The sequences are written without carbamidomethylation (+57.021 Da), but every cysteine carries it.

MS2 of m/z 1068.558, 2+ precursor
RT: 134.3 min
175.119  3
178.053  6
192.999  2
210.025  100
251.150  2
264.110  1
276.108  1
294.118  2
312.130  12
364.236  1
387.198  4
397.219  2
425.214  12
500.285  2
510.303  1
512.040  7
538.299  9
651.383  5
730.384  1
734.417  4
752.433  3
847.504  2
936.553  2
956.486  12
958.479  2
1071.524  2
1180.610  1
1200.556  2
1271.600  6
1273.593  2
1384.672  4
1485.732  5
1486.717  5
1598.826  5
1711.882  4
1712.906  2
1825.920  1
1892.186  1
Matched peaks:
175.119  y1+ +R
387.198  y3+ +PD
500.285  y4+ +L
730.384  y6+ +MV
956.486  y8+ +PE
1071.524  y9+ +D
1200.556  y10+ +E
1271.600  y11+ +A
1384.672  y12+ +L
1485.732  y13+ +T
1598.826  y14+ +L
1711.882  y15+ +L
312.130  b3+ +SSH
425.214  b4+ +L
538.299  b5+ +L
651.383  b6+ +L
752.433  b7+ +T
936.553  b9+ +LA
1180.610  b11+ +ED
294.118  b3-H2O+
734.417  b7-H2O+
847.504  b8-H2O+
397.219  a4+
510.303  a5+
251.150  int. HL
364.236  int. HLL
Best match: SSHLLLTLAEDPEMVLPDR (confidence 50%) or SSHLILTLAEDPEMVLPDR (confidence 50%)
The I/L forms fit the peaks equally well.
Observed mass: 2135.101 Da

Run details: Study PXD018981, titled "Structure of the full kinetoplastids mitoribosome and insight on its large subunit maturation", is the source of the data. The study covers Leishmania tarentolae and Trypanosoma cruzi cruzi. Digestion: trypsin. Instrument | Q Exactive.